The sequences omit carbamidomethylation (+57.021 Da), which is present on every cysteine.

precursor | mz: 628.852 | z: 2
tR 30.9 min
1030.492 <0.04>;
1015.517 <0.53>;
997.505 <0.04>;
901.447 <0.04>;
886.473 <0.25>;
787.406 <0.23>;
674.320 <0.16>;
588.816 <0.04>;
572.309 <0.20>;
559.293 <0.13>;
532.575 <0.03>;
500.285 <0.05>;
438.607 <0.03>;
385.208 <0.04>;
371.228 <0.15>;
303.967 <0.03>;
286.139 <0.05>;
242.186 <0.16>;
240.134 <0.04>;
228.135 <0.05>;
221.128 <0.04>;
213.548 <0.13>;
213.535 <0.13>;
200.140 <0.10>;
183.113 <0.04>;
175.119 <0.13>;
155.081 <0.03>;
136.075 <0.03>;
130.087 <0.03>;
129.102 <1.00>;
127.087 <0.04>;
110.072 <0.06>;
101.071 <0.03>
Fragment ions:
  1015.517 y8
  886.473 y7
  787.406 y6
  572.309 y9^2+
  242.186 b2
  674.320 y5
  371.228 b3
  175.119 y1
  559.293 y4
  997.505 y8-18
  101.071 imm(Q)
Sequence: LKEVLDQQQR
Confidence: near certain
Modifications: none
Calculated monoisotopic mass: 1255.6884 Da
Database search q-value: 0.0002
Neutral mass: 1255.689 Da

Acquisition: The sample under study is from Mus musculus. Digestion protease: trypsin. Note that the instrument was Q Exactive HF.